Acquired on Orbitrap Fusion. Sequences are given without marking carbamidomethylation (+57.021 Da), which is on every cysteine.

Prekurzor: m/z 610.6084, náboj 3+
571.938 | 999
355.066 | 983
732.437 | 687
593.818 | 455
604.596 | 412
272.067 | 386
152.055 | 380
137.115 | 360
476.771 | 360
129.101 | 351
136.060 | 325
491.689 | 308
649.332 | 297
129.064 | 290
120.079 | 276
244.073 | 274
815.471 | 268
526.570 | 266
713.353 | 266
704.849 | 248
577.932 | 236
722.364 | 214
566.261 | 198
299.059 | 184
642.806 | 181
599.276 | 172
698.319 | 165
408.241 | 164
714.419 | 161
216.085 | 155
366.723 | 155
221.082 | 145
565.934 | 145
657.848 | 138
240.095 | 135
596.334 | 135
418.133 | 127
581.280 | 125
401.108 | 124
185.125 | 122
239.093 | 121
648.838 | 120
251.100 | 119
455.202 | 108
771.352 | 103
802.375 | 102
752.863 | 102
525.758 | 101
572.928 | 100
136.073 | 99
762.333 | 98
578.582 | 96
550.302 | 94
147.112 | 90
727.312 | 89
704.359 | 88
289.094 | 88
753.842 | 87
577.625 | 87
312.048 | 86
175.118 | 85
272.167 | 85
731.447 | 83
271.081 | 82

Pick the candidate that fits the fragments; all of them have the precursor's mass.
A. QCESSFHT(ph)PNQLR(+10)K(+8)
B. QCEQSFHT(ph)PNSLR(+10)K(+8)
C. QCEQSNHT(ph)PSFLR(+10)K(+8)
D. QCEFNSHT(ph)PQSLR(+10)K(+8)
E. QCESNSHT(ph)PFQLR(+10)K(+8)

Option: B; peptide: QCEQSFHT(ph)PNSLR(+10)K(+8).

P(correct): 98%
Fragment annotation:
120.079,F immonium
137.115,y1-H2O
271.081,b2-H2O
272.067,b2-NH3
289.094,b2
366.723,y6++
401.108,b3-NH3
408.241,y7-H3PO4++
418.133,b3
476.771,y8-H3PO4++
525.758,y8++
550.302,y9-H3PO4++
593.818,y10-H3PO4++
604.596,p-H2O+++
642.806,y10++
657.848,y11-H3PO4++
698.319,y11-NH3++
714.419,y6-H2O
722.364,y12-H3PO4++
732.437,y6
771.352,y12++
802.375,y13-H3PO4++
815.471,y7-H3PO4